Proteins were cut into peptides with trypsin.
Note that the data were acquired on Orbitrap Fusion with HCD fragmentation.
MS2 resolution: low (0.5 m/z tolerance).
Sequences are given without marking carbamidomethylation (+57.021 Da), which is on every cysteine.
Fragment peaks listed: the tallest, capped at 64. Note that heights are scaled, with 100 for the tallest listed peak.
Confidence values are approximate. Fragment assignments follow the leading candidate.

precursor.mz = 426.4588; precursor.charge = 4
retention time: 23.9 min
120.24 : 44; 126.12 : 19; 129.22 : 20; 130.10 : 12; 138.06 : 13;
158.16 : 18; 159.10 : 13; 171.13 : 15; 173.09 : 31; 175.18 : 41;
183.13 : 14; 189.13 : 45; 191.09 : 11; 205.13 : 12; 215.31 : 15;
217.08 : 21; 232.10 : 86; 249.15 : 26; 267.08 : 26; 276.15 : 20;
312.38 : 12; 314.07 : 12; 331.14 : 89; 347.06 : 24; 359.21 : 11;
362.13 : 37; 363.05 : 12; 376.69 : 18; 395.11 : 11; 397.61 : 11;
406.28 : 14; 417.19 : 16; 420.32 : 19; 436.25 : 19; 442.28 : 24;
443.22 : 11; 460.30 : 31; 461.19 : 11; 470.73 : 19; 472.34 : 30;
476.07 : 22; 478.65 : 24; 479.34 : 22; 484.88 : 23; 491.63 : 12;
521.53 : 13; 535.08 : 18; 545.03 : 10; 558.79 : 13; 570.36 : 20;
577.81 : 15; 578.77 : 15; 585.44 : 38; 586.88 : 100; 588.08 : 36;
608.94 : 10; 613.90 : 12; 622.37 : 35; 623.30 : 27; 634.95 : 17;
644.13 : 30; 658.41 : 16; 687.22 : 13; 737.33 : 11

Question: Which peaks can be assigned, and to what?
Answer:
m/z 175.18: y1 +R
m/z 232.10: y2 +G
m/z 331.14: y3 +V
m/z 460.30: y4 +E
m/z 644.13: y11 2+
m/z 217.08: b2 +SE
m/z 417.19: b4 +TV
m/z 420.32: b7 2+ +ERH
m/z 484.88: b8 2+ +E
m/z 586.88: b10 2+ +FG
m/z 622.37: b11 2+ +A
m/z 189.13: a2
m/z 120.24: immonium F
m/z 461.19: y4 isotope

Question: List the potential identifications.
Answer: SETVERHEFGAEVGR (confident)

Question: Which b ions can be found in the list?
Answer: b2, b4, b7, b8, b10 and b11.

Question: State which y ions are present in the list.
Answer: y1, y2, y3, y4 and y11.

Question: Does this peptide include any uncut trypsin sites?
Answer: 1 found, after R6.

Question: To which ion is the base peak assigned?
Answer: mz=586.88; ion=b10 2+; description=the first 10 residues (SETVERHEFG), charge 2+